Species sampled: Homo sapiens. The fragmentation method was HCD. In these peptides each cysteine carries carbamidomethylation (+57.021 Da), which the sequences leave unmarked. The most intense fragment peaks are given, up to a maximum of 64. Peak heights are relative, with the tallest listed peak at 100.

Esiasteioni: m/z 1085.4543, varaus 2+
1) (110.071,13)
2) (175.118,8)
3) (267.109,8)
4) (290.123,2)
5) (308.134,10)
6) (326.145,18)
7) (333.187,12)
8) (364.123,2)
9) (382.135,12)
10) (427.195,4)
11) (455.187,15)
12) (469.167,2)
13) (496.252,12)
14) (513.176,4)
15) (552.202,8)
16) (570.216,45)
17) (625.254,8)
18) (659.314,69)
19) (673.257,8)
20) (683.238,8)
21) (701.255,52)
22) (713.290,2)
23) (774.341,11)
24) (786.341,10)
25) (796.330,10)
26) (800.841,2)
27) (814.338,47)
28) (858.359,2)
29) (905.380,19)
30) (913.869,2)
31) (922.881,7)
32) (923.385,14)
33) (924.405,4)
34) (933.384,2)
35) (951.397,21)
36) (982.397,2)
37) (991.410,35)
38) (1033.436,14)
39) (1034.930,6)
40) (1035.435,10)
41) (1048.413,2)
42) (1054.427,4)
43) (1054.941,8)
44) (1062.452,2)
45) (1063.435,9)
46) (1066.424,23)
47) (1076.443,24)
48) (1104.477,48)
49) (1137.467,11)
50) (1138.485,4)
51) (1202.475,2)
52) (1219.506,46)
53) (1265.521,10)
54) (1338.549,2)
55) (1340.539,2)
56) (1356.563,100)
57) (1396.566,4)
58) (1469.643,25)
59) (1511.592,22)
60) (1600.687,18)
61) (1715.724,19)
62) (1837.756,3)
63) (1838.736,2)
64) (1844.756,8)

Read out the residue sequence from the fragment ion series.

Neutral mass 2168.894 Da (precursor m/z 1085.4543, 2+).

y ladder, read from the C-terminal end, beginning with water plus a proton (19.018):
y1 175.118: +156.100 = R
y3 333.187: +158.069 = possibly A + S, or G + T (order not shown)
y4 496.252: +163.065 = Y
y5 659.314: +163.062 = Y
y6 774.341: +115.027 = D
y7 905.380: +131.039 = M
y8 1033.436: +128.056 = Q
y9 1104.477: +71.041 = A
y10 1219.506: +115.029 = D
y11 1356.563: +137.057 = H
y12 1469.643: +113.080 = L/I
y13 1600.687: +131.044 = M
y14 1715.724: +115.037 = D
y15 1844.756: +129.032 = E
Step from the final y ion to the whole peptide (MH+): 325.15 = an unassigned stretch

Here is the b series, read from the N-terminus and starting from a proton (1.007):
b? 326.145: +325.138 = an unassigned stretch
b? 455.187: +129.042 = E
b? 570.216: +115.029 = D
b? 701.255: +131.039 = M
b? 814.338: +113.083 = L/I
b? 951.397: +137.059 = H
b? 1066.424: +115.027 = D
b? 1137.467: +71.043 = A
b? 1265.521: +128.054 = Q
b? 1396.566: +131.045 = M
b? 1511.592: +115.026 = D

Combined: [gap 325.138]EDMLHDAQMDYY[gap 158.069]R. These steps give only the mass of each gap. Each L may be isoleucine.

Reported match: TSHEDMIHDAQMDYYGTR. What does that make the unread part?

325.138: TSH, 325.139 by calculation
158.069: GT, 158.069 by calculation
Peptide mass: 2168.889 Da (calculated).

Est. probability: 99%
Fragment annotation: 110.071 (H immonium), 175.118 (y1), 267.109 (HE internal), 308.134 (b3-H2O), 326.145 (b3), 333.187 (y3), 364.123 (HED-H2O internal), 382.135 (HED internal), 427.195 (a4), 455.187 (b4), 469.167 (SHED internal), 496.252 (y4), 513.176 (HEDM internal), 552.202 (b5-H2O), 570.216 (b5), 659.314 (y5), 673.257 (a6), 683.238 (b6-H2O), 701.255 (b6), 774.341 (y6), 786.341 (a7), 796.330 (b7-H2O), 800.841 (y13++), 814.338 (b7), 858.359 (y14++), 905.380 (y7), 913.869 (y15-H2O++), 922.881 (y15++), 923.385 (y15++ isotope), 933.384 (b8-H2O), 951.397 (b8), 982.397 (y16-H2O++), 991.410 (y16++), 1033.436 (y8), 1034.930 (y17++), 1035.435 (y17++ isotope), 1048.413 (b9-H2O), 1066.424 (b9), 1076.443 (p-H2O++), 1104.477 (y9), 1137.467 (b10), 1202.475 (y10-NH3), 1219.506 (y10), 1265.521 (b11), 1338.549 (y11-H2O), 1356.563 (y11), 1396.566 (b12), 1469.643 (y12), 1511.592 (b13), 1600.687 (y13), 1715.724 (y14), 1844.756 (y15)